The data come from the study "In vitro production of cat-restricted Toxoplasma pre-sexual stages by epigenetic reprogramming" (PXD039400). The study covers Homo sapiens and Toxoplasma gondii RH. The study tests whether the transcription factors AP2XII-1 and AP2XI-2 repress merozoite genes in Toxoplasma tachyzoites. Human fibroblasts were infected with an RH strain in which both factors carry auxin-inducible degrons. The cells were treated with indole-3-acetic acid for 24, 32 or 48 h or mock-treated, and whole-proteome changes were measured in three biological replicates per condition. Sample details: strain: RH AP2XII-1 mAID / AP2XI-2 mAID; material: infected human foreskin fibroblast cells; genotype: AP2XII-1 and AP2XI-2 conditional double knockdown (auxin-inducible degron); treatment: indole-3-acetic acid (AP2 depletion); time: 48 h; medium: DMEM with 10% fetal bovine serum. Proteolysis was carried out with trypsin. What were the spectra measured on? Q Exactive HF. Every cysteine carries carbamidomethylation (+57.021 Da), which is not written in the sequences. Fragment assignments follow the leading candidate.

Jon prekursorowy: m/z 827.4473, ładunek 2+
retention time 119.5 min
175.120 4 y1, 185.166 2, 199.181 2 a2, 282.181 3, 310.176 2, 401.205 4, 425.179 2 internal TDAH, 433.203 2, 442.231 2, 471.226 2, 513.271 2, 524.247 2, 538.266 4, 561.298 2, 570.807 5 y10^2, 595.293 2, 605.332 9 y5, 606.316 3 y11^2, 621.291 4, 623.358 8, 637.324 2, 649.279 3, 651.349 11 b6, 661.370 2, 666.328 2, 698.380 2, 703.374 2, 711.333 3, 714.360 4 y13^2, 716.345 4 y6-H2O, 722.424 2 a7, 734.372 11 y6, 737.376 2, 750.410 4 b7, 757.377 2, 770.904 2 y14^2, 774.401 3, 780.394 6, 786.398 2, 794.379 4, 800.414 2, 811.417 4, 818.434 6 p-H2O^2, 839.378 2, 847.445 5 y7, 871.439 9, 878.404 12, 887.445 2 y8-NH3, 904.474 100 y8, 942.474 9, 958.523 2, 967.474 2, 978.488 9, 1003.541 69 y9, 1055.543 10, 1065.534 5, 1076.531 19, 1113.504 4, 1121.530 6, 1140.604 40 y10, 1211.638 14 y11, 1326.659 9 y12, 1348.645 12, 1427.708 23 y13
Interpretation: LLTDAHVGIETLTDR (prob. 99%)
Mods: none
Elemental formula: C71H120N20O25
Mass error: +4.0 ppm
Bonds covered: 11 of 14
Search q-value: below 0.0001
Likely co-fragmented peptide: VTAEVVLAHLGGGSTSR [z=2] - b4 (401.205) | y7 (621.291) | y9 (871.439) | y10 (942.474)